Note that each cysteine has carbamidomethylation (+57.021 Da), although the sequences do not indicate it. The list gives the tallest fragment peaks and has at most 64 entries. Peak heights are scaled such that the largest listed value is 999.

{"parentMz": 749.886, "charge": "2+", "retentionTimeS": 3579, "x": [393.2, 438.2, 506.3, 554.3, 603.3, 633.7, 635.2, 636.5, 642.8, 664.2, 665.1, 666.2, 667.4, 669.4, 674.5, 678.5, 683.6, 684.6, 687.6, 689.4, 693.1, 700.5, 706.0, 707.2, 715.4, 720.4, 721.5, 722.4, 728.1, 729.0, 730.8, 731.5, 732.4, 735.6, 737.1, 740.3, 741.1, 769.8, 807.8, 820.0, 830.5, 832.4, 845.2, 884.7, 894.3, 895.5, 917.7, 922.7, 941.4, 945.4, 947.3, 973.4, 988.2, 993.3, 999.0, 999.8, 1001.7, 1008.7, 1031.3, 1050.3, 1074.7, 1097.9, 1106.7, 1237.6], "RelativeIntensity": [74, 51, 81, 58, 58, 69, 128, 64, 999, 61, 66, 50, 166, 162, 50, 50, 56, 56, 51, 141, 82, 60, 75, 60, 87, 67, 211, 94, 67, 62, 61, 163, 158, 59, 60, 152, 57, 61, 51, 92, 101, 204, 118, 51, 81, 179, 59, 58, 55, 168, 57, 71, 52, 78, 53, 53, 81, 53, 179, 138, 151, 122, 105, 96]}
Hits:
1. VDPIQ(+0.98)LYYLMSR | confident
Mods: deamidation on Q5 | Formula: C69H107N15O20S | Monoisotopic mass: 1497.7538 Da | Bonds covered: 9 of 11 | Source protein: Iron-sulfur cluster assembly protein SufD (sufD, O32165) | Position in protein: 385-396 | Precursor neutral mass: 1497.757 Da | Order not fixed by the main ion series: P3-I4, S11-R12
What each peak is: {"y3": 393.2, "y4": 506.3, "y5": 669.4, "y6": 832.4, "y7": 945.4, "y8": 1074.7, "y10++": 642.8, "y11++": 700.5, "b5": 554.3, "b6": 667.4, "b7": 830.5, "b9": 1106.7, "b10": 1237.6}

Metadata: This one is from Bacillus subtilis subsp. subtilis str. 168. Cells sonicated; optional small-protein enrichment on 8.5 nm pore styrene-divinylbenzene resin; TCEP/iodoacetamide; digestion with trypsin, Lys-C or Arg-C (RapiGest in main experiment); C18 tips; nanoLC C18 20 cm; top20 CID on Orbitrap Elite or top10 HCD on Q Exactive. Sample conditions: strain: 168 trp+; material: cells (intracellular proteins); extract: Arg-C digest; method: LTQ Orbitrap Elite, CID. Proteins were proteolysed with trypsin. Peptides were fragmented with CID. The fragment scans are low resolution (about ±0.5 m/z).